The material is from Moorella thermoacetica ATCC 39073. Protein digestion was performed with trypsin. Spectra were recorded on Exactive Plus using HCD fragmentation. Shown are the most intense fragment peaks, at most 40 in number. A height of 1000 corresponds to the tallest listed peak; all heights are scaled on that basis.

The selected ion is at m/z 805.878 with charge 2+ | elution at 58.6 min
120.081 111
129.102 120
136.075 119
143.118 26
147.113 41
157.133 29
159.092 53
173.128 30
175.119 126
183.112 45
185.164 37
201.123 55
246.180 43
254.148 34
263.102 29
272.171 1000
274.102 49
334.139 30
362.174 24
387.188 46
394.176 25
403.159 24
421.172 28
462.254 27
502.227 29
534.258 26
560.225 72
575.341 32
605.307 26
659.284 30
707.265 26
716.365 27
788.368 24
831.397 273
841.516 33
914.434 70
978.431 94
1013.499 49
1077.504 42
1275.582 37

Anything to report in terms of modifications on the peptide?
Yes, it has oxidation on M7.

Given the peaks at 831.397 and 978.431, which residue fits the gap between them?
It works out to 147.034, which fits methionine (M) with oxidation (residue mass 147.035).

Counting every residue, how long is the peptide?
Residues: 14.

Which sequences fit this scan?
1. LSADFVM[+15.9949]PEAFDPR (confident, 99%)

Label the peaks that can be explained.
272.171 -> y_2, 831.397 -> y_7, 175.119 -> y_1, 120.081 -> Imm-F, 978.431 -> y_8, 914.434 -> y_8-CH4SO, 201.123 -> b_2, 1013.499 -> y_9-CH4SO, 274.102 -> internal-SAD, 387.188 -> b_4, 183.112 -> b_2-H2O, 1077.504 -> b_10, 1275.582 -> b_12-CH4SO, 254.148 -> b_3-H2O, 173.128 -> a_2, 334.139 -> internal-ADF, 263.102 -> internal-DF, 421.172 -> internal-SADF, 534.258 -> b_5, 605.307 -> y_5, 394.176 -> internal-FVM[+15.9949]

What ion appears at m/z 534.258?
m/z 534.258 is labelled b_5, which refers to the first 5 residues (LSADF), charge 1+.

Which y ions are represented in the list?
y1, y2, y5, y7 and y8.

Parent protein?
Malate dehydrogenase (Oxaloacetate decarboxylating) (Moth_0401, Q2RLF4), residues 355 to 368; the same sequence is also encoded elsewhere (other genes: 2).

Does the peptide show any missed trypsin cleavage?
None were missed.